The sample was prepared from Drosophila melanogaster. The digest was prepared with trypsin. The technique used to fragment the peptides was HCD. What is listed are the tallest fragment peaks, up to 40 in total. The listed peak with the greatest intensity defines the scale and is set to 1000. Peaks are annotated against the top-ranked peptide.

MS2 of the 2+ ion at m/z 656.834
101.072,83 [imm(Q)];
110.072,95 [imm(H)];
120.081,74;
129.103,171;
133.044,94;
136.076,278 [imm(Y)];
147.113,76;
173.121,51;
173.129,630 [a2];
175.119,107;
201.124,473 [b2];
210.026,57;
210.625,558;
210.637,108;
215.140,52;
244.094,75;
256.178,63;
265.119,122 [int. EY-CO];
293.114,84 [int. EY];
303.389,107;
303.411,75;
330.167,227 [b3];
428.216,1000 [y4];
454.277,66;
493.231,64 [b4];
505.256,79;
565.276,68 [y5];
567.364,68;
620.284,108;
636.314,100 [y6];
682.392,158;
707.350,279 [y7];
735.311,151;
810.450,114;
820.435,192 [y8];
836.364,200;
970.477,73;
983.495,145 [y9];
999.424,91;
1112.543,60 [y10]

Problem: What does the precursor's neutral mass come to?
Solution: 1311.653 Da, where the mass equals 2 times (m/z − 1.00728).

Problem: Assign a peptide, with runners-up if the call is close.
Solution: SLEYIAAHPPSQ
Reliability: high, 99%

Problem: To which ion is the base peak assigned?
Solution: m/z 428.216 is due to y4, that is, the last 4 residues (PPSQ), charge 1+.